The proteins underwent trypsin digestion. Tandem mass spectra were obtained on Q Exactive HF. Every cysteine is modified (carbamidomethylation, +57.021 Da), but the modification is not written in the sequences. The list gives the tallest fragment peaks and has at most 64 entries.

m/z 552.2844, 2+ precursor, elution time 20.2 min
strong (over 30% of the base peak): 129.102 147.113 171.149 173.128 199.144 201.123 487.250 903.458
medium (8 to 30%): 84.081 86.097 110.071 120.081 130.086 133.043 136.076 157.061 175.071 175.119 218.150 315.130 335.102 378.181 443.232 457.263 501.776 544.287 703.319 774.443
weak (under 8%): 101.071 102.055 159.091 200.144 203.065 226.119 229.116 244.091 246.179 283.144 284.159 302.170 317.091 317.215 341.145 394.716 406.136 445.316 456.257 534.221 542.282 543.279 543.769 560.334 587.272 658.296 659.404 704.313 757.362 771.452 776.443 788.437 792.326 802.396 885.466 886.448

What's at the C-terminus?
K = lysine.

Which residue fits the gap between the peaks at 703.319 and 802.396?
The match is valine (V): gap 99.077, residue mass 99.068.

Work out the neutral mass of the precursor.
Using (m/z − 1.00728) × 2, the mass is 1102.554 Da.

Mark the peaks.
84.081 K-17 immonium, 101.071 Q immonium, 102.055 E immonium, 129.102 y1-18, 130.086 y1-17, 147.113 y1, 173.128 a2, 201.123 b2, 284.159 b3-18, 302.170 b3, 341.145 internal PQD, 487.250 y4, 543.279 precursor-18^2, 543.769 precursor-17^2, 703.319 y6, 802.396 y7

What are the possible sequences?
TVTVSEPQDK [high]